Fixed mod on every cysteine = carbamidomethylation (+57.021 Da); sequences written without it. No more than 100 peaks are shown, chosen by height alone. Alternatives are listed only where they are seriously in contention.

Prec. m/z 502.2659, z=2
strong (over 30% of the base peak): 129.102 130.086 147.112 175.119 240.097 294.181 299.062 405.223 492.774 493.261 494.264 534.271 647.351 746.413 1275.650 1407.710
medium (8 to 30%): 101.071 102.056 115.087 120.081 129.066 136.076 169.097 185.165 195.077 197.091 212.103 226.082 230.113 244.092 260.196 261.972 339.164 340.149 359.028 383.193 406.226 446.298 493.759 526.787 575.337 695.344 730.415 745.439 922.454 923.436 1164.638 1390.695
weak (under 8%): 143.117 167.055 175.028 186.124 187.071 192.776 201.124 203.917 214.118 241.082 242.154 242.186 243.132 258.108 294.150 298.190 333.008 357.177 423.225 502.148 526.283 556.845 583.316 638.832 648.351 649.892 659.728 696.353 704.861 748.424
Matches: {"QEVLEMVR": 0.99}
Modifications: none | Precursor error: +0.4 ppm | Bonds covered: 5 of 7 | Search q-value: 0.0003 | Organism: Drosophila melanogaster | Order taken from the database: Q1-E2, M6-V7
Fragment matches: y1 at 175.119 | y3 at 405.223 | y4 at 534.271 | y5 at 647.351 | y6 at 746.413 | b2 at 258.108 | b3 at 357.177 | b2-H2O at 240.097 | b2-NH3 at 241.082 | b3-H2O at 339.164 | b3-NH3 at 340.149 | a1 at 101.071 | a2 at 230.113 | p-H2O(2+) at 493.261 | E immonium at 102.056 | y3 iso1 at 406.226 | p-H2O(2+) iso1 at 493.759 | y5 iso1 at 648.351

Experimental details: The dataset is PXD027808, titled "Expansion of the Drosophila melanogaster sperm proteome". The sample originates from Drosophila melanogaster. For digestion, trypsin was used. What were the spectra measured on? Q Exactive.